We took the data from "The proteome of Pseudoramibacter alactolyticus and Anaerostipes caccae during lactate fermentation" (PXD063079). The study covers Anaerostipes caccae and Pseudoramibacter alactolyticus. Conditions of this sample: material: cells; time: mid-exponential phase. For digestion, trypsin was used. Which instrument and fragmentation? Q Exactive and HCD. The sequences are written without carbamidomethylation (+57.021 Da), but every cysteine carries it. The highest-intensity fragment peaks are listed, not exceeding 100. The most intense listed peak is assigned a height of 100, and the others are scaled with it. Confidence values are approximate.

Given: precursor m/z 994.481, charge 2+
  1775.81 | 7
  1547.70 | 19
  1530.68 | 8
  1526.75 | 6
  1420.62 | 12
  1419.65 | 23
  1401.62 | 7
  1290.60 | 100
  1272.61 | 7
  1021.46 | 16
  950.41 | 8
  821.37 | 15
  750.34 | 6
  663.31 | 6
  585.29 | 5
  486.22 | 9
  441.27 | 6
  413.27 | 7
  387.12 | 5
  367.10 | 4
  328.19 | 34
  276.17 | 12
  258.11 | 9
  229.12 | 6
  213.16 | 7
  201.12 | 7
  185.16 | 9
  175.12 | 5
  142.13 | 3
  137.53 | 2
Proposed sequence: LVDIQEPTAAEASGQSDTR
Confidence: 99%
Lower-ranked matches: none
Modified residues: none
Chemical formula: C81H134N24O34
Matched intensity: 90%
Bond coverage: 12 of 18
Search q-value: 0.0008
Source protein: Ethanolamine utilization protein (HMP0721_1626, E6MI93)
Protein positions: 28-46
Order taken from the database: L1-V2, P7-A9, G14-D17
Assignments: {"y1+": 175.12, "a2+": 185.16, "internal DI-CO": 201.12, "b2+": 213.16, "internal DI": 229.12, "internal QE": 258.11, "y2+": 276.17, "b3+": 328.19, "a4+": 413.27, "b4+": 441.27, "internal DIQE": 486.22, "y6+": 663.31, "y7+": 750.34, "y8+": 821.37, "y9+": 950.41, "y10+": 1021.46, "y13-H2O+": 1272.61, "y13+": 1290.60, "y14-H2O+": 1401.62, "y14+": 1419.65, "y15-NH3+": 1530.68, "y15+": 1547.70, "y17+": 1775.81}